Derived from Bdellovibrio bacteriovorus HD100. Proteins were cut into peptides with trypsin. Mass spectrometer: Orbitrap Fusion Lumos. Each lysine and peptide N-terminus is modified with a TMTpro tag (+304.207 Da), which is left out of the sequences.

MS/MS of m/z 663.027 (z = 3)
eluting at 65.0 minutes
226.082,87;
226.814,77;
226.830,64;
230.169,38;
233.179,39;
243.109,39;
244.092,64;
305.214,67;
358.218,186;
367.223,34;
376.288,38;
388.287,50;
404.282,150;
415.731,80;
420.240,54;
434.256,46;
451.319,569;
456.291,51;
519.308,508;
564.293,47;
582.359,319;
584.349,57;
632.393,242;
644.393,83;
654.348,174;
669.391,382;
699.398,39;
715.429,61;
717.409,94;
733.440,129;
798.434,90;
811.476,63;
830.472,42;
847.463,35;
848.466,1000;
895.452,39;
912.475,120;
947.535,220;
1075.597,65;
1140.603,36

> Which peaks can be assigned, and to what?
451.319,y1
582.359,y2
669.391,y3
798.434,y4
912.475,y5
404.282,b1
519.308,b2
632.393,b3
733.440,b4
848.466,b5
947.535,b6
1075.597,b7
895.452,y5-NH3
715.429,b4-H2O
376.288,a1
226.082,int. NE-H2O
243.109,int. QN
244.092,int. NE
305.214,tag ion

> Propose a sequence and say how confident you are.
VDLTDVQNESMK 99%

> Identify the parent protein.
Cyclic nucleotide-binding domain-containing protein (Bd2098, Q6MLB6), residues 259 to 270.